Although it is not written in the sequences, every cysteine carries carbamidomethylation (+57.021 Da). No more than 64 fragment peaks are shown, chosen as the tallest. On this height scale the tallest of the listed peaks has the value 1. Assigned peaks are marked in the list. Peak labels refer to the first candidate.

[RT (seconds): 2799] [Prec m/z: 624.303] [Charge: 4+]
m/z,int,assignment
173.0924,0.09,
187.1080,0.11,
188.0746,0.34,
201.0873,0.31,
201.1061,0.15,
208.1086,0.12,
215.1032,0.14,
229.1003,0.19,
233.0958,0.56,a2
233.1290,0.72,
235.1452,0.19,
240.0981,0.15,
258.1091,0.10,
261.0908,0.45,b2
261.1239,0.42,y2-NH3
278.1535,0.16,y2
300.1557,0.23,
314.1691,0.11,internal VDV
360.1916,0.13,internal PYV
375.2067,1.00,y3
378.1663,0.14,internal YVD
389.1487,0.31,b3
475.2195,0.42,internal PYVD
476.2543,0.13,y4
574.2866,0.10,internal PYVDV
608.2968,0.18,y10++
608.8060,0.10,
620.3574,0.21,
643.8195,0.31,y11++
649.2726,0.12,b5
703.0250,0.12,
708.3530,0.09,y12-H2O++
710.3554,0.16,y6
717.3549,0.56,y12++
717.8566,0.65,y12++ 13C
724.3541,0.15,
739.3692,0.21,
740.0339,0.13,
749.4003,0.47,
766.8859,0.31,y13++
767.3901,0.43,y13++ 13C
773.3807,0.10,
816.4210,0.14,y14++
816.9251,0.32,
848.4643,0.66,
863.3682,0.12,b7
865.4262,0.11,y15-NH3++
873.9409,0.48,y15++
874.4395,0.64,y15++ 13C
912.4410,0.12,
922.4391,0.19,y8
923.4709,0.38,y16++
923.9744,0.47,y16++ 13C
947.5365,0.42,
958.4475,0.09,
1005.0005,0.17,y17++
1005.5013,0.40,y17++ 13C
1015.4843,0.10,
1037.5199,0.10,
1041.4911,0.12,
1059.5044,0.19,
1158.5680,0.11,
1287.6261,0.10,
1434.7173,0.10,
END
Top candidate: MEQPYVDVVFAHRPDYATPMK - near certain, 99%
Chemical formula: C113H168N28O32S2
Monoisotopic mass: 2493.1821 Da
Intensity explained: 59%
Cleavages seen: 15 of 20
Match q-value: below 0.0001
Source protein: NADP-dependent oxidoreductase domain-containing protein (FUG_LOCUS144991, A0A2H3GDA2)
Protein positions: 124-144
Taxon: Gibberella zeae
Probable co-eluting peptide: EAVVVEANFLR [z=2] - 201.0873: b2, 300.1557: b3, 749.4003: y6, 848.4643: y7, 947.5365: y8

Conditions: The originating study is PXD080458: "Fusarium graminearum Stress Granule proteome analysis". Species sampled: Fusarium graminearum. Enzymatic digestion was performed using trypsin. Data were collected on Q Exactive.